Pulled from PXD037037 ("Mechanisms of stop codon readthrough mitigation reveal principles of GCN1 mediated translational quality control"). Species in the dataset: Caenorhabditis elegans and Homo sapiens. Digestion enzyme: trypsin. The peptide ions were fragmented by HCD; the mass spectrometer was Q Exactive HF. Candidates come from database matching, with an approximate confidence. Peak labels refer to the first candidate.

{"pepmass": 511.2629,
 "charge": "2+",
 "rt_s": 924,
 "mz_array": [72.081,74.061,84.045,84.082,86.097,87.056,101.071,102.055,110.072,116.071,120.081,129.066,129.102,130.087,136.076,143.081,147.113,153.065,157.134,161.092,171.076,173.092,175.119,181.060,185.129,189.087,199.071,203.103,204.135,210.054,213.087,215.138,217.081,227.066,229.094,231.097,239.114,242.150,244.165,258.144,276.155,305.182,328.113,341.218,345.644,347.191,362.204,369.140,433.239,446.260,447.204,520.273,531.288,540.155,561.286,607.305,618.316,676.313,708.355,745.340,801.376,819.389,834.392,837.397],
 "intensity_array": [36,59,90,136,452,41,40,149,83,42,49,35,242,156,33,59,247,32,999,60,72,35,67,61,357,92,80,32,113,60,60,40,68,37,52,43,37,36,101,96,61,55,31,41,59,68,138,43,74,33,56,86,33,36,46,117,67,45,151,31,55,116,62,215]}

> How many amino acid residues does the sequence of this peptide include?
11 residues long.

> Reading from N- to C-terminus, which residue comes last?
Lysine, written K.

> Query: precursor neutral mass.
(m/z − 1.00728) × 2 = 1020.511 Da.

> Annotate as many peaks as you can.
74.061 imm. T, 84.045 imm. E-H2O, 84.082 imm. K-NH3, 86.097 imm. L/I, 101.071 int(AG-CO), 102.055 imm. E, 129.066 int(AG), 129.102 y(1)-H2O, 130.087 y(1)-NH3, 147.113 y(1), 157.134 a(2), 161.092 int(TS-CO), 171.076 int(TS-H2O), 185.129 b(2), 189.087 int(TS), 203.103 int(ET-CO), 204.135 y(2), 213.087 int(ET-H2O), 231.097 int(ET), 305.182 y(3), 362.204 y(4), 433.239 y(5), 520.273 y(6), 607.305 y(7), 708.355 y(8), 819.389 y(9)-H2O, 837.397 y(9)

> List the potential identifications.
AIETSSAGTGK
Confidence in the match: high
Further peaks fit a co-eluting peptide: EDTDDVAEK [z=2] - 276.155 y(2), 347.191 y(3), 446.260 y(4), 561.286 y(5), 676.313 y(6)